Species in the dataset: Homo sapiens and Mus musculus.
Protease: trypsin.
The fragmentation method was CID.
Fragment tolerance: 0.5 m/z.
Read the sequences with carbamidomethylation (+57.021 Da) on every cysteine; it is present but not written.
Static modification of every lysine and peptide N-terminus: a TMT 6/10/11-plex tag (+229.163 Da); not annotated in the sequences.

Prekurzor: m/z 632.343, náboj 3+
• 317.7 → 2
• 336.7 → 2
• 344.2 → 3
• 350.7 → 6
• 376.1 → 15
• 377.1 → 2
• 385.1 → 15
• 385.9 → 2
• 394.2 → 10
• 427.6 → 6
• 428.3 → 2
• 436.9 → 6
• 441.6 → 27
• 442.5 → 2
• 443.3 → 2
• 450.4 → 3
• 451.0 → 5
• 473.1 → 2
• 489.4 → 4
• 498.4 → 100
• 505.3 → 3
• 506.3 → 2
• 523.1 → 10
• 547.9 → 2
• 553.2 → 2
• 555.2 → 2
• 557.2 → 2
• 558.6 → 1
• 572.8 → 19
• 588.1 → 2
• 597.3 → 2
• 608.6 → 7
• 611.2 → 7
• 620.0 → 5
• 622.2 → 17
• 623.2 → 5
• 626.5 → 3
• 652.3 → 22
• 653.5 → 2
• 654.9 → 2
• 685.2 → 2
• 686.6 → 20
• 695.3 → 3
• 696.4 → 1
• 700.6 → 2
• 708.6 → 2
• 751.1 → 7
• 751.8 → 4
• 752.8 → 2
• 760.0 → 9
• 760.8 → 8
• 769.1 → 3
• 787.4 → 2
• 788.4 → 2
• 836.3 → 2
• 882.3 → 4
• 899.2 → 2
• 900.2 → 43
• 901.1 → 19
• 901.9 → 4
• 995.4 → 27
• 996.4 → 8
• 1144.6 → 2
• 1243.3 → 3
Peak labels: 376.1 y1 +K, 523.1 y2 +M[Oxidation], 652.3 y3 +E, 995.4 y6 +PFV, 498.4 y6++, 350.7 b4++, 394.2 b5++ +S, 900.2 b6 +I, 572.8 b8++ +PF, 1243.3 b9 +V, 622.2 b9++, 686.6 b10++ +E, 760.0 b11++ +M[Oxidation], 769.1 b5-H2O, 385.1 b5-H2O++, 882.3 b6-H2O, 441.6 b6-H2O++, 377.1 y1 isotope, 901.1 b6 isotope, 996.4 y6 isotope
Match: GHEFSIPFVEM[Oxidation]K
Match probability: 0.99
Formula: C82[13C]8H137N17[15N]2O23S; Intensity explained: 74%; Neutral mass: 1894.007 Da